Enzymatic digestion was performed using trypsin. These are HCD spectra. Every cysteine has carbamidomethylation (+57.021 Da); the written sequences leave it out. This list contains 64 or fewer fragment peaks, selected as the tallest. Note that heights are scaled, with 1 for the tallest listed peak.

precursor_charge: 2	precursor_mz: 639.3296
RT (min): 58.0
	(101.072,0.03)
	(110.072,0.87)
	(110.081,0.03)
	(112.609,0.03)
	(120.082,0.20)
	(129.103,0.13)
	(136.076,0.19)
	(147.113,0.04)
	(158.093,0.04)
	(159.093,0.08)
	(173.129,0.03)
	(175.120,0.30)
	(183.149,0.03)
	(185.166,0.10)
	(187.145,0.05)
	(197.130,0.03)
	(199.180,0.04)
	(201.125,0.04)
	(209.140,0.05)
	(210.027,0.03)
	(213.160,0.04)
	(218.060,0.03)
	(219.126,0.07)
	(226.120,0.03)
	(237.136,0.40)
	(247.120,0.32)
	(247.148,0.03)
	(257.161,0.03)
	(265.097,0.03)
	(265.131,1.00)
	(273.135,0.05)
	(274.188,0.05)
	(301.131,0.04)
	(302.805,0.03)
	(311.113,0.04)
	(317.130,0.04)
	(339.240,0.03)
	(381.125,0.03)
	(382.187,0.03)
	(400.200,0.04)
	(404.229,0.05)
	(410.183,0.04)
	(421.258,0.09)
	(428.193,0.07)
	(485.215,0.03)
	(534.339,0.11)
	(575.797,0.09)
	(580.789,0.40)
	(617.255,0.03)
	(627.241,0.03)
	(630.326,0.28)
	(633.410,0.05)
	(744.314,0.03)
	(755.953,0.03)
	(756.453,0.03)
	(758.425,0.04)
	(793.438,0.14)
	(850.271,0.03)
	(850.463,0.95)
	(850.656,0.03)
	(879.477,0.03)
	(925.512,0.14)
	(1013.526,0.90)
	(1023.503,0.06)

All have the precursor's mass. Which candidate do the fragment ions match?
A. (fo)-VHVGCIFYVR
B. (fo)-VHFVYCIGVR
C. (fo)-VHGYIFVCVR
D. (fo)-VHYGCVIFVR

(fo)-VHYGCVIFVR, labeled D.

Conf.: 90%
Marked peaks: 110.072 (immonium H), 120.082 (immonium F), 136.076 (immonium Y), 158.093 (y1-NH3), 175.120 (y1), 185.166 (internal VI-CO), 213.160 (internal VI), 218.060 (internal GC), 237.136 (a2), 247.120 (b2-H2O), 257.161 (y2-NH3), 265.131 (b2), 273.135 (internal HY-CO), 274.188 (y2), 301.131 (internal HY), 317.130 (internal GCV), 381.125 (internal YGC), 400.200 (a3), 404.229 (y3-NH3), 410.183 (b3-H2O), 421.258 (y3), 428.193 (b3), 485.215 (b4), 534.339 (y4), 575.797 (y9^2), 627.241 (b5-H2O), 630.326 (precursor-H2O^2), 633.410 (y5), 744.314 (b6), 793.438 (y6), 850.463 (y7), 1013.526 (y8)